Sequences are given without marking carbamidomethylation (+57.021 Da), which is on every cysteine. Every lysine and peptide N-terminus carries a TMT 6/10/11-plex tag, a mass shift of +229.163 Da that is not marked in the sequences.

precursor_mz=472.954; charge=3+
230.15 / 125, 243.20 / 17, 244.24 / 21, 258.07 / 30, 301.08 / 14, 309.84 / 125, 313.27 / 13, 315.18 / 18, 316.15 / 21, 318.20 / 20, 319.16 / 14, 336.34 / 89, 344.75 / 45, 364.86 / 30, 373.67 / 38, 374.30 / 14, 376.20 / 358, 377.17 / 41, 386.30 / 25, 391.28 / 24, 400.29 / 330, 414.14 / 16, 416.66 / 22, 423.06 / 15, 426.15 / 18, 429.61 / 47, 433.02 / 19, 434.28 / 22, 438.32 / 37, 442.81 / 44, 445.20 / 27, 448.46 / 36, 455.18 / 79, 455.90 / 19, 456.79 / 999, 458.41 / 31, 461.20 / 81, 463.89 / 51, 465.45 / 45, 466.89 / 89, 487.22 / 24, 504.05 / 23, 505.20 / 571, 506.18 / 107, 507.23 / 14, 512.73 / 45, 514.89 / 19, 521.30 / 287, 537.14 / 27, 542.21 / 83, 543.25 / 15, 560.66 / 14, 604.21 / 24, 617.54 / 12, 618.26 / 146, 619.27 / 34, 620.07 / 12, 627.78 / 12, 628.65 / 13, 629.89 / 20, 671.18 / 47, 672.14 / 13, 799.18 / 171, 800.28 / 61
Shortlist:
#1 ALQEQLEK, 0.99
Molecular formula: C57[13C]8H111N13[15N]2O19
Theoretical neutral mass: 1415.8390 Da
Intensity explained: 75%
Cleavages seen: 5 of 7
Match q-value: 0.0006
Neutral mass: 1415.840 Da
Residues whose order the peaks leave open: A1-Q3
Identified fragments: 309.84: y3++, 336.34: b4++, 373.67: y4++, 376.20: y1, 377.17: y1 iso1, 400.29: b5++, 438.32: y5++, 456.79: b6++, 466.89: prec-H2O+++, 487.22: y2-H2O, 505.20: y2, 506.18: y2 iso1, 521.30: b7++, 542.21: b3, 543.25: b3 iso1, 618.26: y3, 619.27: y3 iso1, 671.18: b4, 672.14: b4 iso1, 799.18: b5, 800.28: b5 iso1

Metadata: Organism: Mus musculus. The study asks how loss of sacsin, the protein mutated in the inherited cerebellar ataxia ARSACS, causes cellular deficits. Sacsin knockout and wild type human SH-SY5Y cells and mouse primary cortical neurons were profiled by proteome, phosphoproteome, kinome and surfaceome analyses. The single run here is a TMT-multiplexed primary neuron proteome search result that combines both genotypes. Peptides were generated by digestion with trypsin. Fragmentation technique: CID. Fragment tolerance: 0.5 m/z.